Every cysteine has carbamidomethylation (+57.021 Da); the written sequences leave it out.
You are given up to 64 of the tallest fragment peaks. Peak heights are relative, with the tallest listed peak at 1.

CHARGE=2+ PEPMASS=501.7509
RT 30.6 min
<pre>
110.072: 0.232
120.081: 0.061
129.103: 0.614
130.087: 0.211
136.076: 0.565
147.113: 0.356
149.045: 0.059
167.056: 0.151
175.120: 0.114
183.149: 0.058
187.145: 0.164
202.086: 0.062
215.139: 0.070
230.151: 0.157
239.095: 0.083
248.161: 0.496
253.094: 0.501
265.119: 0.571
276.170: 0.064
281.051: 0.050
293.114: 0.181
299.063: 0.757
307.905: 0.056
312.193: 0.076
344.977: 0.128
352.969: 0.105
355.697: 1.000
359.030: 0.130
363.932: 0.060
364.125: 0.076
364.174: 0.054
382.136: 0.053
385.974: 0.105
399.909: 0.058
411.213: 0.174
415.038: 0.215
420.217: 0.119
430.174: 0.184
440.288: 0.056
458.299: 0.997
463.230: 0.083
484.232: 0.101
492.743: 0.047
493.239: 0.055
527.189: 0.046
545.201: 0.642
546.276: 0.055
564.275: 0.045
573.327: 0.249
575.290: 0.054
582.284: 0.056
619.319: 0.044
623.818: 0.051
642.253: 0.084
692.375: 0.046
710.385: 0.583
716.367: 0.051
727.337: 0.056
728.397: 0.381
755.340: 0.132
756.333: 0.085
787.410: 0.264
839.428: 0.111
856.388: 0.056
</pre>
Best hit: YEHDPITK (near certain, 99%)
Modifications: none; Calculated mass: 1001.4818 Da; Protein: Signal transducer and activator of transcription 1-alpha/beta (STAT1, P42224); Protein's organism: Homo sapiens; Stretches of unproven order: none
Assignments: 355.697 is y_6^2 | 458.299 is y_4 | 545.201 is b_4 | 129.103 is y_1-18 | 710.385 is y_6 | 265.119 is a_2 | 136.076 is imm Y | 253.094 is int(HD) | 248.161 is y_2 | 147.113 is y_1 | 573.327 is y_5 | 110.072 is imm H | 130.087 is y_1-17 | 430.174 is b_3 | 293.114 is b_2 | 411.213 is y_7-18^2 | 187.145 is int(IT-28) | 230.151 is y_2-18 | 755.340 is b_6 | 420.217 is y_7^2 | 839.428 is y_7 | 642.253 is b_5 | 463.230 is int(HDPI) | 364.125 is int(EHD-18) | 312.193 is int(PIT) | 215.139 is int(IT) | 440.288 is y_4-18 | 856.388 is b_7 | 493.239 is prec-17^2 | 382.136 is int(EHD) | 492.743 is prec-18^2 | 692.375 is y_6-18 | 527.189 is b_4-18

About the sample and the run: The biological source of the sample is Homo sapiens. Fragmentation was done with HCD.